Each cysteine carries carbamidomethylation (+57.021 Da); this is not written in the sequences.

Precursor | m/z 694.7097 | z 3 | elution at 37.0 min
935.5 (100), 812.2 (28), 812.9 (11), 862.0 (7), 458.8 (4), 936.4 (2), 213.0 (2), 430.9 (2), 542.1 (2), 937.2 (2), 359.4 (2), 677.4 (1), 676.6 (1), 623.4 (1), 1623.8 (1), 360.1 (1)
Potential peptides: {"VIFVPTATNSNKYVELMR": 0.60, "another sequence or form": 0.40}
Precursor neutral mass: 2081.107 Da
Labelled peaks: 1623.8 -> y14 | 812.2 -> y14++ | 862.0 -> y15++ +V | 935.5 -> y16++ +F | 213.0 -> b2 +VI | 360.1 -> b3 +F

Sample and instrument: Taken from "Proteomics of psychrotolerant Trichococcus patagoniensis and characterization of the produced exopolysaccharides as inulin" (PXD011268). The biological source of the sample is Trichococcus patagoniensis. Experimental condition: strain: DSM 18806T; material: cells; treatment: growth at 30 °C; extract: French press lysate, in-gel tryptic digest; fraction: gel slice b. Digestion protease: trypsin. Spectra from LTQ Orbitrap, fragmentation method CID. Fragment tolerance: 0.5 m/z.